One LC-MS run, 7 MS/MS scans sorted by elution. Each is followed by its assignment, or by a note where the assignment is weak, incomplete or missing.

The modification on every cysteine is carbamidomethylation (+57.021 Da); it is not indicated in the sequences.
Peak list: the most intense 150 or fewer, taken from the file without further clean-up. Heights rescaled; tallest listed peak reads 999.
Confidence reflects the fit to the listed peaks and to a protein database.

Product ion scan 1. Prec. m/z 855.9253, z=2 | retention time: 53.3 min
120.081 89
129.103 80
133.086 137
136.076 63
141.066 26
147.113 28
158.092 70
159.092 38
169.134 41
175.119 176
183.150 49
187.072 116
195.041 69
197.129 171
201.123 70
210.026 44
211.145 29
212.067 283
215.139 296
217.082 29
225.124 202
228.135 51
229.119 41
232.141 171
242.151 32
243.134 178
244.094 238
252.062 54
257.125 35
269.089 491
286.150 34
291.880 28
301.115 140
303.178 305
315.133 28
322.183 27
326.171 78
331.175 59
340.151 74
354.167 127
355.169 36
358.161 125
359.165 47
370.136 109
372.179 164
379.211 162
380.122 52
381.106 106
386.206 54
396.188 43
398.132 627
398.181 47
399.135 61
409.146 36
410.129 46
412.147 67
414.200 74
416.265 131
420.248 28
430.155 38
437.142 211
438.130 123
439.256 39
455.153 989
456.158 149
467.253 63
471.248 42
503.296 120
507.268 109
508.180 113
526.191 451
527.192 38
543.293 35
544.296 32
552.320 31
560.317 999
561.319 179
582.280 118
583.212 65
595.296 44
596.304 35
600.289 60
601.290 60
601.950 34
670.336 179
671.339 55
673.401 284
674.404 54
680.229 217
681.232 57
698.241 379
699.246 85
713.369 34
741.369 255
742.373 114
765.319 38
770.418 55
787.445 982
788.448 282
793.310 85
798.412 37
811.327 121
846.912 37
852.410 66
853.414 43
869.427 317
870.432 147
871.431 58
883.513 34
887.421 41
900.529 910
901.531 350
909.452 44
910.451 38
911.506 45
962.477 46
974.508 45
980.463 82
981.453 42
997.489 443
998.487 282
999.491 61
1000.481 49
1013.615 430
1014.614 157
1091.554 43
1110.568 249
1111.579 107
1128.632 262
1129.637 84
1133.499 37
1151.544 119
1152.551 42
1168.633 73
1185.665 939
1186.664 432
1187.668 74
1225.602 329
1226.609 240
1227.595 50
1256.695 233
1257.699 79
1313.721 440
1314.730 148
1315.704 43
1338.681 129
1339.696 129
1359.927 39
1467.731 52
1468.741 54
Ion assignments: 560.317 -> y6, 455.153 -> b5, 787.445 -> y8, 1185.665 -> y12, 900.529 -> y9, 398.132 -> b4, 269.089 -> b3, 526.191 -> b6, 1313.721 -> y14, 1186.664 -> y12 isotope, 1013.615 -> y10, 698.241 -> b8, 901.531 -> y9 isotope, 303.178 -> y3, 673.401 -> y7, 212.067 -> b2, 788.448 -> y8 isotope, 1128.632 -> y11, 244.094 -> internal GEG, 1256.695 -> y13, 680.229 -> b8-H2O, 437.142 -> b5-H2O, 561.319 -> y6 isotope, 175.119 -> y1, 232.141 -> y2, 1014.614 -> y10 isotope, 456.158 -> b5 isotope, 1314.730 -> y14 isotope, 301.115 -> internal NGE, 416.265 -> y4, 438.130 -> b5-NH3, 811.327 -> b9, 503.296 -> y5, 1151.544 -> b12, 187.072 -> internal GE, 508.180 -> b6-H2O, 370.136 -> a4, 381.106 -> b4-NH3, 699.246 -> b8 isotope, 793.310 -> b9-H2O, 1129.637 -> y11 isotope, 1257.699 -> y13 isotope, 1187.668 -> y12 2nd isotope, 1168.633 -> y12-NH3, 158.092 -> y1-NH3, 201.123 -> internal SI, 195.041 -> b2-NH3, 583.212 -> b7, 399.135 -> b4 isotope, 681.232 -> b8-H2O isotope, 770.418 -> y8-NH3, 674.404 -> y7 isotope, 252.062 -> b3-NH3, 380.122 -> b4-H2O, 228.135 -> internal IN, 1152.551 -> b12 isotope, 229.119 -> internal DI, 527.192 -> b6 isotope, 798.412 -> y17-H2O 2+, 543.293 -> y6-NH3, 713.369 -> y15-NH3 2+, 286.150 -> y3-NH3, 242.151 -> internal IAG, 315.133 -> internal GEGA
Ranked matches:
- N[Ammonia-loss]NGEGAGDIINIGSIAGR (confidence 0.35)
- NN[Ammonia-loss]GEGAGDIINIGSIAGR (confidence 0.35)

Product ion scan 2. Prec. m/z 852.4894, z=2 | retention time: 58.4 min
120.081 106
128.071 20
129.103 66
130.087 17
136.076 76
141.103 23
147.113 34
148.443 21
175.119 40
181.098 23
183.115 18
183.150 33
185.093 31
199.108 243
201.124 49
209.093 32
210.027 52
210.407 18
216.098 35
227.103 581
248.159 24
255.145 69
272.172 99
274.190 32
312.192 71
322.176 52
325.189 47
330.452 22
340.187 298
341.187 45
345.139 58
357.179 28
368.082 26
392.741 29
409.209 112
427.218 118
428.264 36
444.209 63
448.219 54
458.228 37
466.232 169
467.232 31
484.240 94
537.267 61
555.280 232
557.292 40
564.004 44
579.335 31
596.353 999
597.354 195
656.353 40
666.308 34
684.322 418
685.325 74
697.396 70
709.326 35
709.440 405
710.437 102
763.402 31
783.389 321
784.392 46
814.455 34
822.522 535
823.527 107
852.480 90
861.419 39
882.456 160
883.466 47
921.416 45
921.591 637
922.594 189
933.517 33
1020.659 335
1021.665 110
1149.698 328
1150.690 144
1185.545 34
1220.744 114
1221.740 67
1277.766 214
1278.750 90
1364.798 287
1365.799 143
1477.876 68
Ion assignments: 596.353 -> y6, 921.591 -> y9, 227.103 -> b2, 822.522 -> y8, 684.322 -> b7, 709.440 -> y7, 1020.659 -> y10, 1149.698 -> y11, 783.389 -> b8, 340.187 -> b3, 1364.798 -> y14, 199.108 -> a2, 555.280 -> b6, 1277.766 -> y13, 597.354 -> y6 isotope, 922.594 -> y9 isotope, 466.232 -> b5-H2O, 882.456 -> b9, 1365.799 -> y14 isotope, 427.218 -> b4, 1220.744 -> y12, 409.209 -> b4-H2O, 1021.665 -> y10 isotope, 823.527 -> y8 isotope, 710.437 -> y7 isotope, 272.172 -> y2, 484.240 -> b5, 685.325 -> b7 isotope, 312.192 -> a3, 255.145 -> y2-NH3, 1477.876 -> y15, 1221.740 -> y12 isotope, 537.267 -> b6-H2O, 345.139 -> internal SGAE, 322.176 -> b3-H2O, 201.124 -> internal LS, 325.189 -> internal PAGV, 883.466 -> b9 isotope, 784.392 -> b8 isotope, 341.187 -> b3 isotope, 175.119 -> y1, 428.264 -> y4, 216.098 -> internal SGA, 666.308 -> b7-H2O, 209.093 -> b2-H2O, 467.232 -> b5-H2O isotope, 357.179 -> internal GAEV, 128.071 -> a1
Ranked matches:
- [Delta:H(2)C(2)]-EALSGAEVVLIPAGVPR (confidence 0.90)
Precursor error: +1.5 ppm
Share of listed intensity explained: 84%
Taxon: Gibberella zeae

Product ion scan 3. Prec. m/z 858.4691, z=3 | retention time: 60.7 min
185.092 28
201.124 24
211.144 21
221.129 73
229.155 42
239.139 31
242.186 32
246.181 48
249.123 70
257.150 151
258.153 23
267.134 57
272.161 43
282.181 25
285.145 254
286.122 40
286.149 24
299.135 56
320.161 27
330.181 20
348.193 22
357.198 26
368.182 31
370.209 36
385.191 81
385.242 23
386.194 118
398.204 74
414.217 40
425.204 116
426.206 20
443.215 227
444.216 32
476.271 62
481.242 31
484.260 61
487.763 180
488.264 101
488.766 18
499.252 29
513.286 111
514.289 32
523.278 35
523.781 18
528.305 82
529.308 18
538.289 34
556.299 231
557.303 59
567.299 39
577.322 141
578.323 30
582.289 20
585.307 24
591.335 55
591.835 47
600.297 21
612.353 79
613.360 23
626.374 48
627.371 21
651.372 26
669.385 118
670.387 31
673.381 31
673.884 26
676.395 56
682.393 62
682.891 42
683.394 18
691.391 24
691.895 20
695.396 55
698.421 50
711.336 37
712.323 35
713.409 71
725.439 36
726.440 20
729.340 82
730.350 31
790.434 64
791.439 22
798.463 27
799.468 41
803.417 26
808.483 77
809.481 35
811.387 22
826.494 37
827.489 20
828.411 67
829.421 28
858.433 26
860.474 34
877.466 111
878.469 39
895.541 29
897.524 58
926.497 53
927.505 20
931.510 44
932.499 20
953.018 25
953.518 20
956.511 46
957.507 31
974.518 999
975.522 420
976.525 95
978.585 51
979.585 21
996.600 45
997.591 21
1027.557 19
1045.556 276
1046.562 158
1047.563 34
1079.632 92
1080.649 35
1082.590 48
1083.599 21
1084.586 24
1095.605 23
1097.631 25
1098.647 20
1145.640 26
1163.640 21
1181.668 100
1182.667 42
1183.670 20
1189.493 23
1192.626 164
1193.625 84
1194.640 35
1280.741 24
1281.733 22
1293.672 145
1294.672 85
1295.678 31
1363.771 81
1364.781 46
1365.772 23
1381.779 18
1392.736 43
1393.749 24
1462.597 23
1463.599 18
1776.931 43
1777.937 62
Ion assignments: 974.518 -> y9, 975.522 -> y9 isotope, 1045.556 -> y10, 285.145 -> b2, 556.299 -> b5, 443.215 -> b4, 487.763 -> y9 2+, 1192.626 -> y11, 1046.562 -> y10 isotope, 257.150 -> a2, 1293.672 -> y12, 577.322 -> y5, 386.194 -> b3, 669.385 -> b6, 425.204 -> b4-H2O, 877.466 -> y8, 488.264 -> y9 2+ isotope, 1181.668 -> b11, 976.525 -> y9 2nd isotope, 1294.672 -> y12 isotope, 1193.625 -> y11 isotope, 528.305 -> a5, 1363.771 -> b13-H2O, 385.191 -> internal PGMV, 398.204 -> internal PSNV, 221.129 -> internal TF-CO, 249.123 -> internal TF, 790.434 -> y7, 476.271 -> y4, 1777.937 -> y17 isotope, 682.393 -> b13-H2O 2+, 484.260 -> internal PGMVV, 557.303 -> b5 isotope, 267.134 -> b2-H2O, 676.395 -> y6, 299.135 -> internal PSN, 591.335 -> b11 2+, 246.181 -> y2, 1082.590 -> b10, 591.835 -> b11 2+ isotope, 956.511 -> y9-H2O, 1364.781 -> b13-H2O isotope, 1776.931 -> y17, 272.161 -> internal TGI, 1392.736 -> y13, 229.155 -> y2-NH3, 682.891 -> b13-H2O 2+ isotope, 1182.667 -> b11 isotope, 286.122 -> internal PGM, 414.217 -> internal KPGM, 878.469 -> y8 isotope, 523.278 -> y10 2+, 1047.563 -> y10 2nd isotope, 538.289 -> b5-H2O, 444.216 -> b4 isotope, 242.186 -> internal IK, 670.387 -> b6 isotope, 1295.678 -> y12 2nd isotope, 957.507 -> y9-H2O isotope, 368.182 -> b3-H2O, 578.323 -> y5 isotope, 499.252 -> internal PSNVT, 185.092 -> internal PS, 320.161 -> internal TFA, 803.417 -> y15-NH3 2+, 651.372 -> b6-H2O, 953.018 -> y18 2+, 201.124 -> internal VT, 286.149 -> b2 isotope, 585.307 -> internal PGMVVT, 1280.741 -> b12, 691.391 -> b13 2+, 1393.749 -> y13 isotope, 258.153 -> a2 isotope, 791.439 -> y7 isotope, 348.193 -> internal VTF, 1083.599 -> b10 isotope, 600.297 -> internal PSNVTT, 953.518 -> y18 2+ isotope, 691.895 -> b13 2+ isotope, 426.206 -> b4-H2O isotope, 1183.670 -> b11 2nd isotope, 330.181 -> y6-NH3 2+, 1381.779 -> b13, 523.781 -> y10 2+ isotope, 683.394 -> b13-H2O 2+ 2nd isotope, 529.308 -> a5 isotope, 488.766 -> y9 2+ 2nd isotope
Ranked matches:
- [Acetyl]-IETGIIKPGMVVTFAPSNVTTEVK (confidence 0.85)
Precursor error: +1.3 ppm
Share of listed intensity explained: 75%

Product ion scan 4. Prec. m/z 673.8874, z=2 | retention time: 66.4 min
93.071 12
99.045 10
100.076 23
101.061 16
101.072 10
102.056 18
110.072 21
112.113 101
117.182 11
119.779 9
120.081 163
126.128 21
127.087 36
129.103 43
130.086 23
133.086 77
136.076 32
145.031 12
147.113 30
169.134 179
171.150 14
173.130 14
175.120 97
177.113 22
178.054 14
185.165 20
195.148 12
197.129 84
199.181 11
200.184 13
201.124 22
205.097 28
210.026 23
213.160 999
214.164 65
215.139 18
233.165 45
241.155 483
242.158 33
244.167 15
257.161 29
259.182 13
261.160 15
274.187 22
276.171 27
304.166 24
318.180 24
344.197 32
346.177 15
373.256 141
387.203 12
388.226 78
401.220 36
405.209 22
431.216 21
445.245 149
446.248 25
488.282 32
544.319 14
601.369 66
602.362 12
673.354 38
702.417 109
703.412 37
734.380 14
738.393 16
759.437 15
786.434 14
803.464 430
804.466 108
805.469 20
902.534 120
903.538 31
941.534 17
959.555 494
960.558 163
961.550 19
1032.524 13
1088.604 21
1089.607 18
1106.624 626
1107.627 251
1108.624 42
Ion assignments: 213.160 -> a2, 1106.624 -> y10, 959.555 -> y9, 241.155 -> b2, 803.464 -> y7, 1107.627 -> y10 isotope, 120.081 -> immonium F, 960.558 -> y9 isotope, 445.245 -> b4, 373.256 -> y3, 902.534 -> y8, 702.417 -> y6, 804.466 -> y7 isotope, 175.120 -> y1, 197.129 -> internal TL-H2O, 388.226 -> b3, 601.369 -> y5, 214.164 -> a2 isotope, 233.165 -> internal LF-CO, 1108.624 -> y10 2nd isotope, 242.158 -> b2 isotope, 488.282 -> y4, 903.538 -> y8 isotope, 257.161 -> y2-NH3, 205.097 -> internal FG, 446.248 -> b4 isotope, 304.166 -> internal FGV, 318.180 -> internal LFG, 100.076 -> a1, 201.124 -> internal VT, 274.187 -> y2, 431.216 -> internal TTLD, 1088.604 -> y10-H2O, 805.469 -> y7 2nd isotope, 1089.607 -> y10-H2O isotope, 215.139 -> internal TL, 261.160 -> internal LF, 173.130 -> internal VT-CO, 786.434 -> y7-NH3, 544.319 -> b5
Ranked matches:
- [Delta:H(2)C(2)]-TLFGVTTLDVVR (confidence 0.80)

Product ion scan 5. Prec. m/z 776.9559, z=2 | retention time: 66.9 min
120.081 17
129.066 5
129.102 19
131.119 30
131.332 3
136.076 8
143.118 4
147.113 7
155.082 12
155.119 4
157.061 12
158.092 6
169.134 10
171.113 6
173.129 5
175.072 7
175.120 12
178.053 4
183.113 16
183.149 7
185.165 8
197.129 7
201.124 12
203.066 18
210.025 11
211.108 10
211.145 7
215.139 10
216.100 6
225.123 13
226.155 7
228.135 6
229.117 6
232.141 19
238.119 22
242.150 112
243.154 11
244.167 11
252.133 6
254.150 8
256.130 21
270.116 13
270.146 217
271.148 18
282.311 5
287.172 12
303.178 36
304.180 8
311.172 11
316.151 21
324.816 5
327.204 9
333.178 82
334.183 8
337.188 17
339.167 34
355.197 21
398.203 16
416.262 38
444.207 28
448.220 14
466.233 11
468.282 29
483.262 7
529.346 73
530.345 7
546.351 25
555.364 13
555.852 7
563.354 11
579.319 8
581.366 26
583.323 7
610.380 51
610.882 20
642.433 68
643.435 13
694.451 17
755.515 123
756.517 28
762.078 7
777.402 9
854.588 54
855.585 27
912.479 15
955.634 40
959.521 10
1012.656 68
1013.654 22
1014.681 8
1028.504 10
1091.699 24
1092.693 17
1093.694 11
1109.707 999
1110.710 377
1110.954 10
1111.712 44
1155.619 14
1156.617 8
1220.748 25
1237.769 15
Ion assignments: 1109.707 -> y11, 1110.710 -> y11 isotope, 755.515 -> y7, 242.150 -> internal LQ, 529.346 -> y5, 1012.656 -> y10, 642.433 -> y6, 854.588 -> y8, 610.380 -> y12-H2O 2+, 1111.712 -> y11 2nd isotope, 955.634 -> y9, 416.262 -> y4, 303.178 -> y3, 468.282 -> internal PGTVL, 444.207 -> b4, 756.517 -> y7 isotope, 855.585 -> y8 isotope, 581.366 -> internal PGTVLI, 546.351 -> y11-H2O 2+, 1220.748 -> y12-NH3, 1091.699 -> y11-H2O, 1013.654 -> y10 isotope, 238.119 -> internal PGT-H2O, 256.130 -> internal PGT, 355.197 -> internal PGTV, 316.151 -> b3, 610.882 -> y12-H2O 2+ isotope, 232.141 -> y2, 203.066 -> b2, 183.113 -> internal SL-H2O, 1237.769 -> y12, 555.364 -> y11 2+, 643.435 -> y6 isotope, 175.120 -> y1, 201.124 -> internal SL, 155.082 -> internal PG, 243.154 -> internal LQ isotope, 304.180 -> y3 isotope, 530.345 -> y5 isotope, 175.072 -> a2, 158.092 -> y1-NH3, 129.066 -> internal AG, 173.129 -> internal SL-CO
Ranked matches:
- S[Formyl]SLQPGTVLILLAGR (confidence 0.40)
- SS[Formyl]LQPGTVLILLAGR (confidence 0.40)
- [Formyl]-SSLQPGTVLILLAGR (confidence 0.05)
Taxon: Gibberella zeae

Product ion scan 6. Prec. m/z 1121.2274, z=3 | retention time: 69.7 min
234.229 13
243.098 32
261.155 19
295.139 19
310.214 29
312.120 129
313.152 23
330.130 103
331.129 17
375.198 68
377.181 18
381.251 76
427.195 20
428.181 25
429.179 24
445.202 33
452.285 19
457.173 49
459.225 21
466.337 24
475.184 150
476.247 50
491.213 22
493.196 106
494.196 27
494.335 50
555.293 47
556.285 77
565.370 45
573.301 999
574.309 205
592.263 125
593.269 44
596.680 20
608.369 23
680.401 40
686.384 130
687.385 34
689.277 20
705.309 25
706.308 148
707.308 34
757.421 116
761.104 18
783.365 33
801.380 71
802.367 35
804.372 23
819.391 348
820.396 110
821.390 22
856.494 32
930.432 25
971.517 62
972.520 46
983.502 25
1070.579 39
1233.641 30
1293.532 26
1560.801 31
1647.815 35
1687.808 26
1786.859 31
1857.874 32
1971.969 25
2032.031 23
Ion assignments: 573.301 -> y5, 819.391 -> b7, 574.309 -> y5 isotope, 475.184 -> b4-H2O, 706.308 -> b6, 686.384 -> y6, 312.120 -> b3-H2O, 592.263 -> b5, 757.421 -> y7, 820.396 -> b7 isotope, 493.196 -> b4, 330.130 -> b3, 381.251 -> internal PVIA, 801.380 -> b7-H2O, 375.198 -> y3, 971.517 -> y9, 494.335 -> internal PVIAL, 476.247 -> y4, 555.293 -> y5-H2O, 972.520 -> y9 isotope, 565.370 -> internal PVIALA, 593.269 -> b5 isotope, 1070.579 -> y10, 1647.815 -> y15, 802.367 -> b7-NH3, 707.308 -> b6 isotope, 687.385 -> y6 isotope, 856.494 -> y8, 243.098 -> b2, 1560.801 -> y14, 1233.641 -> y11, 310.214 -> internal IPV, 494.196 -> b4 isotope, 705.309 -> internal PTEYVD, 313.152 -> internal PTN, 491.213 -> internal PTEY, 459.225 -> y4-NH3, 689.277 -> b6-NH3, 427.195 -> internal PTNN, 295.139 -> internal PTN-H2O, 261.155 -> y2, 377.181 -> internal YVN
Ranked matches:
- [Acetyl]-EASYVNIPVIALADTDSPTEYVDVAIPTNNK (confidence 0.90)
Precursor error: -0.3 ppm
Share of listed intensity explained: 85%
Taxon: Gibberella zeae

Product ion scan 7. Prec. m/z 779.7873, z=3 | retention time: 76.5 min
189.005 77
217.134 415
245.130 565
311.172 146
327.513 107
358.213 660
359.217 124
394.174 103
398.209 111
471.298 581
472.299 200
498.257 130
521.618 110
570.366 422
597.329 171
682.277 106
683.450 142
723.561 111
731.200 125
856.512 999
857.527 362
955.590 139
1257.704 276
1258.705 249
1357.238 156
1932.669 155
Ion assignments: 856.512 -> y8, 358.213 -> b3, 471.298 -> b4, 245.130 -> b2, 570.366 -> b5, 217.134 -> a2, 1257.704 -> y12, 1258.705 -> y12 isotope, 472.299 -> b4 isotope, 597.329 -> internal PISAEV, 311.172 -> internal NPV, 683.450 -> b6, 955.590 -> y9, 498.257 -> internal PISAE, 359.217 -> b3 isotope
Ranked matches:
- [Delta:H(2)C(2)]-AFILVISNPVNSTVPISAEVLK (confidence 0.40)

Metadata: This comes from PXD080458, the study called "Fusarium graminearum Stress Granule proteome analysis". The analysed material came from Fusarium graminearum. Peptides were produced with trypsin as the protease. Measurements were performed with Q Exactive as the instrument.